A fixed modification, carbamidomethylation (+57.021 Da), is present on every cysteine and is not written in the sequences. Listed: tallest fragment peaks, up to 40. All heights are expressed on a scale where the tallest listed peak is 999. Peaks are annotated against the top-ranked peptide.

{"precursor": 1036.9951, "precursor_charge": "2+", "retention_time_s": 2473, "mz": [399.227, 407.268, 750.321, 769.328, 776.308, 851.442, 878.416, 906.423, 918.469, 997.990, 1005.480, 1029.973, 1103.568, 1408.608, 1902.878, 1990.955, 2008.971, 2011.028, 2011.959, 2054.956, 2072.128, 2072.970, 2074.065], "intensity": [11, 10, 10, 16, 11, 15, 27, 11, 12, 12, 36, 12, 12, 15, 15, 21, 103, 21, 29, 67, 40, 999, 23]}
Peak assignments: 407.268 = y3 +LFK; 851.442 = y7; 878.416 = y16++; 1902.878 = y17 +M[Oxidation]; 750.321 = b7-NH3; 2072.970 = prec
Hits:
  VAM[Oxidation]SNTFGFGGHNACVLFK (60%)

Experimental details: organism=Chryseobacterium nematophagum. Sample conditions: material: culture supernatant (secreted proteins); time: overnight culture; extract: TCA precipitation. Enzyme: trypsin. The instrument used was timsTOF HT.